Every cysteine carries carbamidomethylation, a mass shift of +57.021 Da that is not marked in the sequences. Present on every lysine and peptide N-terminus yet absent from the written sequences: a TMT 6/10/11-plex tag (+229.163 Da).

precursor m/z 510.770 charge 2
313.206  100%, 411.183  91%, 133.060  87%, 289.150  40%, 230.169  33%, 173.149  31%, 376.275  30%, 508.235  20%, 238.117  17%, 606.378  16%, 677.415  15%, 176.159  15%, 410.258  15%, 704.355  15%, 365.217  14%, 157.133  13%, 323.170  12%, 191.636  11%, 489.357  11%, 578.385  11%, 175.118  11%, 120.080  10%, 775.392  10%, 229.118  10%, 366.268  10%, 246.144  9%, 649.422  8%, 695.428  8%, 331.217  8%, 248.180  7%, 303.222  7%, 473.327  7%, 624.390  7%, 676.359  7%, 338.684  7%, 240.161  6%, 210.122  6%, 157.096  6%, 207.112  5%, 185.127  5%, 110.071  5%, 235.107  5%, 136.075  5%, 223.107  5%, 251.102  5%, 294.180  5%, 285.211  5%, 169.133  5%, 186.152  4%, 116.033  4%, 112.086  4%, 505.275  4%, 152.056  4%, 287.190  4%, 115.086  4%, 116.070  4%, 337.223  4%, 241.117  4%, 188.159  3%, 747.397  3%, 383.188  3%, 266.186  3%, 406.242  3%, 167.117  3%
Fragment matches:
y1	133.060
y2	246.144
b1	411.183
b2	508.235
b4	704.355
b5	775.392
y1-NH3	116.033
y2-NH3	229.118
b2-H3PO4	410.258
b4-H3PO4	606.378
b5-H3PO4	677.415
a1	383.188
a4	676.359
a5	747.397
internal PPV	294.180
internal PPVA	365.217
cleaved tag	230.169
Rank 1: T[Phospho]PPVALN (99%)
Modifications: phosphorylation on T1
Formula: C40[13C]4H75N9[15N]O15P
Calculated monoisotopic mass: 1019.5256 Da
Explained intensity: 42%
Bond coverage: 5 of 6
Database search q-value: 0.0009
From protein: Serine/arginine repetitive matrix protein 2 (SRRM2, Q9UQ35)
Protein's organism: Homo sapiens
Neutral mass: 1019.525 Da
Cleavage: one end was not made by the enzyme
Stretches of unproven order: P3-V4

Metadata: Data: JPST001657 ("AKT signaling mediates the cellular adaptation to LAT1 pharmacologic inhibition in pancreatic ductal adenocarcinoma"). Species sampled: Homo sapiens. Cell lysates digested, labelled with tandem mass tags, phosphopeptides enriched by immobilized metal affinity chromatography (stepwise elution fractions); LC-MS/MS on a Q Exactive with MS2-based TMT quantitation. Cleavage enzyme: trypsin. Mass spectrometer: Q Exactive.